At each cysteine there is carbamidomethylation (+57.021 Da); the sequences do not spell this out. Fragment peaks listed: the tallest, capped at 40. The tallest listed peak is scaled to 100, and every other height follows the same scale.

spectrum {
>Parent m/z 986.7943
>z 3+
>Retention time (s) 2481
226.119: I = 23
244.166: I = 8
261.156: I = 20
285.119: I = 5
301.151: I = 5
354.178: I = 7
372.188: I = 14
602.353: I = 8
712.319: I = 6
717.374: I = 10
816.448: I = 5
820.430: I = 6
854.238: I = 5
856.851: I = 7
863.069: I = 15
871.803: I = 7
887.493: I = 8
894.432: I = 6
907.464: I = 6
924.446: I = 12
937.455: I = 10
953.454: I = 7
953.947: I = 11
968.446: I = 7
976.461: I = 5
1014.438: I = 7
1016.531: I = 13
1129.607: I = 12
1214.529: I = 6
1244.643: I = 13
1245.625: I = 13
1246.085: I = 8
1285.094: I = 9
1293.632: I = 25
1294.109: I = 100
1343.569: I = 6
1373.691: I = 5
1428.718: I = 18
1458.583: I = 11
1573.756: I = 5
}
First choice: ATAQPPTETGESSQAEEN(deam)IEAVDETKPK, 0.90
Chemical formula: C122H196N32O53
Theoretical neutral mass: 2957.3625 Da
Mass error: -0.5 ppm
Bonds covered: 11 of 27
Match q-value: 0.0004
Residues the ladder does not order: A1-Q4, P5-Q14, A15-E16, E24-K26, P27-K28
Fragment ions:
1294.109,y24++
226.119,b3-H2O
372.188,b4
1244.643,y11
1016.531,y9
1129.607,y10
717.374,y6
1285.094,y24-H2O++
244.166,y2
887.493,y8
602.353,y5
354.178,b4-H2O
301.151,int. TAQ
1373.691,y12
1573.756,y14
816.448,y7

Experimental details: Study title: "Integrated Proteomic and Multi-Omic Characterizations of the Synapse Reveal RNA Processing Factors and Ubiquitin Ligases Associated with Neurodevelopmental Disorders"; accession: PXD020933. Organisms in this study: Homo sapiens and Mus musculus. Sample conditions: strain: hiPSC-derived induced neurons; material: induced neurons; time: 3 weeks; extract: postsynaptic density fraction. The protease used was trypsin. Instrument: Q Exactive; fragmentation: HCD.